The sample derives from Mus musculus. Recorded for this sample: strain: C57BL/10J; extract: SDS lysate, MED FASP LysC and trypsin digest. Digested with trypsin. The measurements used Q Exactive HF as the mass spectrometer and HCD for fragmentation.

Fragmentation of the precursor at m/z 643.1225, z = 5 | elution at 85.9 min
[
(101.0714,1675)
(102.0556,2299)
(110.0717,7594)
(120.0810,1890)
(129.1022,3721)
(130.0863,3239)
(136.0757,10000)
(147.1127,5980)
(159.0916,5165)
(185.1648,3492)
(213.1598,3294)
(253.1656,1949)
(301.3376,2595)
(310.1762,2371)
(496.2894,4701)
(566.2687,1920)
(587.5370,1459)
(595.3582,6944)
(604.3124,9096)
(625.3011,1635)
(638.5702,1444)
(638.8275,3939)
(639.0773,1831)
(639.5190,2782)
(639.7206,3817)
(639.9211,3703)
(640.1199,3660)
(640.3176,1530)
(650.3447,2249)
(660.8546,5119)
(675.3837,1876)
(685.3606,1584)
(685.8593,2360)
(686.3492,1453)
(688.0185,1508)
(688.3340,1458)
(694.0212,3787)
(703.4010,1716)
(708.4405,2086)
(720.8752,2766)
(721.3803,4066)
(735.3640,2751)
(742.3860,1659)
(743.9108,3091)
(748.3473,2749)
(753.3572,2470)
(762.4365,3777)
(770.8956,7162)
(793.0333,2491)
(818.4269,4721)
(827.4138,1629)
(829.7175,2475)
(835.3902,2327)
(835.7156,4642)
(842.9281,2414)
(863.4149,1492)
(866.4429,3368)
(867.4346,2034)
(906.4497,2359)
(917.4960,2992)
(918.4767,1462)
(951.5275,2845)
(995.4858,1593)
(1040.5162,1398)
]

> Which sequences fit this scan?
{"LRPEVLQDLREHTEFTDHELQEWYK": 0.99}

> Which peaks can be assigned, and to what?
147.1127 = y1 | 310.1762 = y2 | 625.3011 = y4 | 753.3572 = y5 | 866.4429 = y6 | 995.4858 = y7 | 748.3473 = y11^2 | 835.3902 = y19^3 | 496.2894 = b4 | 595.3582 = b5 | 708.4405 = b6 | 951.5275 = b8 | 675.3837 = b11^2 | 743.9108 = b12^2 | 694.0212 = b17^3 | 129.1022 = y1-H2O | 130.0863 = y1-NH3 | 253.1656 = b2-NH3 | 639.5190 = p-H2O^5 | 639.7206 = p-NH3^5 | 185.1648 = internal-VL-CO | 213.1598 = internal-VL | 101.0714 = imm. Q | 102.0556 = imm. E | 110.0717 = imm. H | 120.0810 = imm. F | 136.0757 = imm. Y | 159.0916 = imm. W | 639.9211 = p-NH3^5 M+1 | 640.1199 = p-NH3^5 M+2 | 640.3176 = p-NH3^5 M+3

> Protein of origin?
Hippocalcin-like protein 1 (Hpcal1, P62748), residues 8 to 32.

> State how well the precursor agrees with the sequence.
The error is +0.8 ppm relative to the theoretical m/z of 643.1220.